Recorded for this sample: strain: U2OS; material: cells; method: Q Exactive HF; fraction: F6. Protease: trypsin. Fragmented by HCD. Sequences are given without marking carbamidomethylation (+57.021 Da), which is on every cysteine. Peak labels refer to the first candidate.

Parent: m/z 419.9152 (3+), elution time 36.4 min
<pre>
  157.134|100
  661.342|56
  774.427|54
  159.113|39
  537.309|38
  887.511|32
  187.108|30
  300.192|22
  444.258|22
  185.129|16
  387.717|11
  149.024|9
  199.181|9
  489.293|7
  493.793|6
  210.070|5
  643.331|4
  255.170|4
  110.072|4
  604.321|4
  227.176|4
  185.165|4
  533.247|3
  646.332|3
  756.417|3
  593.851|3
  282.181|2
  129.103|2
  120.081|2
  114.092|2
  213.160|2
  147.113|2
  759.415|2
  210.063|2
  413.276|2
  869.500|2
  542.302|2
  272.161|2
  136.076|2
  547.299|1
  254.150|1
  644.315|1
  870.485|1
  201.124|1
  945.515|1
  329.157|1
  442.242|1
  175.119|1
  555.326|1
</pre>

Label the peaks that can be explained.
- y1, 147.113
- y3, 489.293
- y4, 604.321
- y5, 661.342
- y6, 774.427
- y6^2, 387.717
- y7, 887.511
- y7^2, 444.258
- y8^2, 493.793
- y9^2, 537.309
- y10^2, 593.851
- b2, 185.129
- b3, 272.161
- y1-H2O, 129.103
- y5-H2O, 643.331
- y5-NH3, 644.315
- y6-H2O, 756.417
- y7-H2O, 869.500
- y7-NH3, 870.485
- b3-H2O, 254.150
- a2, 157.134
- internal-SV-CO, 159.113
- internal-VI-CO, 185.165
- internal-SV, 187.108
- internal-IL-CO, 199.181
- internal-IS, 201.124
- internal-VI, 213.160
- internal-IL, 227.176
- internal-ISV-H2O, 282.181
- internal-ISV, 300.192
- internal-GDR, 329.157
- internal-ISVI, 413.276
- internal-LGDR, 442.242

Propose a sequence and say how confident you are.
#1 AISVILGDRWK (0.99)